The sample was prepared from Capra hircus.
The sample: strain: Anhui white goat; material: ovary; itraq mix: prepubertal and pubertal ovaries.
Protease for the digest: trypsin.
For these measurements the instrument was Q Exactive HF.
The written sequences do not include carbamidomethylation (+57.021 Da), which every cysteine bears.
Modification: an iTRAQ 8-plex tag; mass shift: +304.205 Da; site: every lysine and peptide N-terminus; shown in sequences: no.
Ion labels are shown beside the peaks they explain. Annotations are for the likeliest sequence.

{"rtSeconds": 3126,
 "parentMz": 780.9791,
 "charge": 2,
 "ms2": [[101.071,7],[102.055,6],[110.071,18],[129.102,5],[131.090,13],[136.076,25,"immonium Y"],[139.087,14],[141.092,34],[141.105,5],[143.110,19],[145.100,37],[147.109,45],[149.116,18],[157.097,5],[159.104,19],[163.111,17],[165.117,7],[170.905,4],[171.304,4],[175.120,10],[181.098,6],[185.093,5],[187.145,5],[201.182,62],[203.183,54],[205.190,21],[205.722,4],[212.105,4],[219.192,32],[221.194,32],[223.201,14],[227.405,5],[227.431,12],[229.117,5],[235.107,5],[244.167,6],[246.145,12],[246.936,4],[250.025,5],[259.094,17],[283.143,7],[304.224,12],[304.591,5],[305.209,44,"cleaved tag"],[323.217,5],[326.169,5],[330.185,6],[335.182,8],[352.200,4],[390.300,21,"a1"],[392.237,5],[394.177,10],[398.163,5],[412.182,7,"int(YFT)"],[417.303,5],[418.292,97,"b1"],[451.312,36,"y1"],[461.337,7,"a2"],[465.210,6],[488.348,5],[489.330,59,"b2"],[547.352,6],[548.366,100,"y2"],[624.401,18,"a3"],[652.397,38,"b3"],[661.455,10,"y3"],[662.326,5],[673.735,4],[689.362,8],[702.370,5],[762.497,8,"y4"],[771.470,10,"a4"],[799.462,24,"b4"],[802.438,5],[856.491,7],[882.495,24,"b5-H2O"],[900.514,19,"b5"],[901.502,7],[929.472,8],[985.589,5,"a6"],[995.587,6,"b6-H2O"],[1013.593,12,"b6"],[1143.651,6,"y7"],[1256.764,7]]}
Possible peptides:
1. IAYFTLPK	0.99
Chemical formula: C62[13C]14H121N15[15N]2O17
Precursor mass error: -6.4 ppm
Explained intensity: 44%
Backbone bonds with an ion: 7 of 7
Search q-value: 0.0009
Observed mass: 1559.944 Da